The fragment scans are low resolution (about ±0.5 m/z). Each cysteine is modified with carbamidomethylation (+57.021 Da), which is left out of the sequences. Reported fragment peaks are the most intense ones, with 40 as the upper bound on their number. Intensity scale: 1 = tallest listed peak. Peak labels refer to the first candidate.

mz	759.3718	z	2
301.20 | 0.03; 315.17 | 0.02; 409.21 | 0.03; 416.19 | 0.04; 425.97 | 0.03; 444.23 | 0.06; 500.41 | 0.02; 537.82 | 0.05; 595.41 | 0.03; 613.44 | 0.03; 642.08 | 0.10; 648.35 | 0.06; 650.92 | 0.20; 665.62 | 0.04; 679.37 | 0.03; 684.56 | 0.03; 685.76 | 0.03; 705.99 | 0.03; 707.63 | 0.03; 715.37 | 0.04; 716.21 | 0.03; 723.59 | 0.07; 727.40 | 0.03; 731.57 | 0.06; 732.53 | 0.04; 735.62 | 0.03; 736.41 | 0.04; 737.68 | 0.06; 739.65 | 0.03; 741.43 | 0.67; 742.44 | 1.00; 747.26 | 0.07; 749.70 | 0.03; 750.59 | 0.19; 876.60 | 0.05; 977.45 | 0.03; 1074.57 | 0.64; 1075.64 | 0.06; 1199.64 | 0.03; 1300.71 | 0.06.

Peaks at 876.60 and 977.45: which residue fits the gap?
The peaks are 100.85 apart, matching threonine (T) with residue mass 101.05.

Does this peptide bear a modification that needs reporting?
No, there is none to report.

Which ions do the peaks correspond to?
mz,ion
301.20,y3 +GPK
648.35,y6 +FTV
876.60,y8 +EV
977.45,y9 +T
1074.57,y10 +P
537.82,y10^2+
1300.71,y12 +PE
650.92,y12^2+
679.37,y13^2+ +G
315.17,b3 +CGP
444.23,b4 +E
1199.64,b11-H2O
416.19,a4
642.08,b6 or y12-H2O^2+
750.59,precursor-H2O^2+
1075.64,y10 13C

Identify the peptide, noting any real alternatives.
- CGPEPTEVFTVGPK - high, 99%

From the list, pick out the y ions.
y3, y6, y8, y9, y10, y12 and y13.